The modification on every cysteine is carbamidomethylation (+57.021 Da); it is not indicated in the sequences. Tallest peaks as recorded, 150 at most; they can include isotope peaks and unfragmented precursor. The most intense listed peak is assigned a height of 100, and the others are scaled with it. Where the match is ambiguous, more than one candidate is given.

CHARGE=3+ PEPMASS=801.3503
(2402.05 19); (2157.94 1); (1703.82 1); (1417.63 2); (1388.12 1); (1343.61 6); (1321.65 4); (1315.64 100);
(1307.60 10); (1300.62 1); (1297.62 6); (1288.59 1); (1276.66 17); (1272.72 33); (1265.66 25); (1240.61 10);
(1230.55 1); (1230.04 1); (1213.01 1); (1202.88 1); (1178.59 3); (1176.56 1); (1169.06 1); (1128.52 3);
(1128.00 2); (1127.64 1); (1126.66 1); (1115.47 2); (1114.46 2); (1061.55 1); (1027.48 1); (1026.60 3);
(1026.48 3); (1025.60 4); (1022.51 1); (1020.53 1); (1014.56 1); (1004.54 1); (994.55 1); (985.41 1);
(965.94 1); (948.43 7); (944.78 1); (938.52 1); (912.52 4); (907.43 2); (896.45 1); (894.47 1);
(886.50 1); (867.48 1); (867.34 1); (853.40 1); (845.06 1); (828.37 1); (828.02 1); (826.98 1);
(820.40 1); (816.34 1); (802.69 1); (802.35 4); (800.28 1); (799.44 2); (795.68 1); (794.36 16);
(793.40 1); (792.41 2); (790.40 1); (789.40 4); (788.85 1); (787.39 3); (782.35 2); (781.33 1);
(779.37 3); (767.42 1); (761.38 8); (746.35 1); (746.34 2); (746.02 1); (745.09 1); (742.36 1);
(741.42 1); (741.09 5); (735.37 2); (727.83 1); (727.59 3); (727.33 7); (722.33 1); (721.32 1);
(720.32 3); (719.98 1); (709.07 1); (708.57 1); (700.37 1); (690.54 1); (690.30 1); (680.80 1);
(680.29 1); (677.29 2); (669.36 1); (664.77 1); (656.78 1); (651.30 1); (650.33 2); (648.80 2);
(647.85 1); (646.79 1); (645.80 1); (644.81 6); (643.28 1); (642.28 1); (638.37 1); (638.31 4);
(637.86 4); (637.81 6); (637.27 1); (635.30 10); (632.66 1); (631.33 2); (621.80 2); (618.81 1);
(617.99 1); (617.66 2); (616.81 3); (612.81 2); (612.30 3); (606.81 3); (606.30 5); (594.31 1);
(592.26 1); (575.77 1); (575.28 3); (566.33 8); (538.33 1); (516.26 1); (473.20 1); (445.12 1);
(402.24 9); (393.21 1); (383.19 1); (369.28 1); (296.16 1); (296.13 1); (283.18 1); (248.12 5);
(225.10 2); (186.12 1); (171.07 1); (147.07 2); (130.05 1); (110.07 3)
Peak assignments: 948.43 [y8+] | 1288.59 [y11+] | 644.81 [y11++] | 1417.63 [y12+] | 473.20 [b4+] | 985.41 [b9+] | 1114.46 [b10+] | 1128.00 [b20++] | 680.29 [b6-H2O+] | 795.68 [precursor-NH3+++] | 2402.05 [precursor+] | 1115.47 [b10+ 13C]
Top hit: VEDEPQESAEPENSEEVEKVE
Confidence: 90%
Molecular formula: C98H152N24O46; Monoisotopic mass: 2401.0293 Da; Precursor error: -0.1 ppm; Explained intensity: 9%; Cleavages seen: 5 of 20; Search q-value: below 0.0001; Residues the ladder does not order: V1-E4, P5-A9, P11-N13, S14-V20

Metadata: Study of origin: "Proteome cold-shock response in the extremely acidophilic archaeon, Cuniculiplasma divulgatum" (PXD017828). Species: Cuniculiplasma divulgatum. Proteins were digested with trypsin.